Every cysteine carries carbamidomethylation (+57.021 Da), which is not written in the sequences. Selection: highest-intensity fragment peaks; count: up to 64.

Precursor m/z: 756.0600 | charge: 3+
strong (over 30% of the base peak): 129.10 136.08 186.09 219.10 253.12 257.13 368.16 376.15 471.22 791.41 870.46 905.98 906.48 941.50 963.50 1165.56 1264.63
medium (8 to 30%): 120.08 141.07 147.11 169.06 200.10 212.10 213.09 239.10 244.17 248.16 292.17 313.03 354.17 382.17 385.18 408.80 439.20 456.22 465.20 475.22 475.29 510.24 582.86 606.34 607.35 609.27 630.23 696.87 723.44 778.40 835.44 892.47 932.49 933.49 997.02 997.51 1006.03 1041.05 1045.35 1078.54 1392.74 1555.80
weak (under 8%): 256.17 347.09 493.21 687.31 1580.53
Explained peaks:
| m/z | ion |
|---|---|
| 129.10 | y1-H2O+ |
| 136.08 | imm Y |
| 147.11 | y1+ |
| 169.06 | b2-NH3+ |
| 186.09 | b2+ |
| 200.10 | int(AQ) |
| 248.16 | y2+ |
| 256.17 | int(AAL) |
| 257.13 | b3+ |
| 292.17 | int(YK) |
| 368.16 | b4-NH3+ |
| 385.18 | b4+ |
| 439.20 | b5-NH3+ |
| 456.22 | b5+ |
| 475.29 | y4+ |
| 510.24 | b6-NH3+ |
| 606.34 | y5+ |
| 696.87 | y13++ |
| 778.40 | y14++ |
| 791.41 | y7+ |
| 870.46 | y16++ |
| 892.47 | y8+ |
| 905.98 | y17++ |
| 906.48 | y17++ isotope |
| 932.49 | y18-H2O++ |
| 941.50 | y18++ |
| 963.50 | y9+ |
| 997.02 | y19-NH3++ |
| 1041.05 | y20++ |
| 1078.54 | y10+ |
| 1165.56 | y11+ |
| 1264.63 | y12+ |
| 1392.74 | y13+ |
| 1555.80 | y14+ |
Assignment: ANAQAAALYKVSDATGQMNLTK
Estimated probability: 99%
Modifications: none | Elemental formula: C96H160N28O33S | Precursor mass error: +7.0 ppm | Cleavages seen: 17 of 21 | Protein: Macrophage-capping protein (CAPG, P40121) | Species: Homo sapiens | Observed mass: 2265.158 Da | Residues whose order the peaks leave open: A1-N2, A7-L8, G16-Q17, N19-L20

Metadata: Sample: Homo sapiens. Digestion enzyme: trypsin. The fragmentation method was HCD.